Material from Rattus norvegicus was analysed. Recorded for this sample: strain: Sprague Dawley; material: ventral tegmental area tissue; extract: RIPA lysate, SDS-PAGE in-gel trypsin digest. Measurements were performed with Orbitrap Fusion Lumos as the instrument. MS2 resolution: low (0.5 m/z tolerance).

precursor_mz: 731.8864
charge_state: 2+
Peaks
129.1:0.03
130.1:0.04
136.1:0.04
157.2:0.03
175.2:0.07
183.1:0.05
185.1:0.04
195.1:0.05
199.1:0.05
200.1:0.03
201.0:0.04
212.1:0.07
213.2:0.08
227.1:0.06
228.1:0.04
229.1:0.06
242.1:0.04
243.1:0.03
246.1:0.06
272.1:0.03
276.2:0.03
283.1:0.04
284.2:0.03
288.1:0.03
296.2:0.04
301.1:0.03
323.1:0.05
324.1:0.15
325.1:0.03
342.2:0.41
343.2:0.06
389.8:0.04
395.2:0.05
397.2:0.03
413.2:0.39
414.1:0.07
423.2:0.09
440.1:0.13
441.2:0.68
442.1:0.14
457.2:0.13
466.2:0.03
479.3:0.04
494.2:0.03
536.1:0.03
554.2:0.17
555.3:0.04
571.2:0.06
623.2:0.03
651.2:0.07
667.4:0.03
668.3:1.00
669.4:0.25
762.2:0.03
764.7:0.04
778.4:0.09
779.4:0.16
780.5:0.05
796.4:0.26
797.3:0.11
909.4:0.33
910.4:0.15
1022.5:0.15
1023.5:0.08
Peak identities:
mz,ion
157.2,y1-H2O
175.2,y1
185.1,a2
195.1,b2-H2O
213.2,b2
229.1,y2-NH3
246.1,y2
324.1,b3-H2O
342.2,b3 or y3-H2O
413.2,a4
423.2,b4-H2O
440.1,y4-NH3
441.2,b4
442.1,b4 isotope
457.2,y4
554.2,b5
555.3,b5 isotope
571.2,y5
651.2,y6-NH3
667.4,b6
668.3,y6
669.4,y6 isotope
778.4,b7-NH3
779.4,y7-NH3
780.5,y7-NH3 isotope
796.4,y7
797.3,y7 isotope
909.4,y8
910.4,y8 isotope
1022.5,y9
1023.5,y9 isotope
Suggested sequence: [-17.0265]-QTEVLLQPNPNAR 0.99
Theoretical neutral mass: 1461.7576 Da
Precursor mass error: +0.4 ppm
Matched intensity: 81%
Backbone bonds with an ion: 9 of 12
Source protein: Endophilin-B1 (Sh3glb1, Q6AYE2)
Residues the ladder does not order: Q1-T2, E3-V4, P10-N11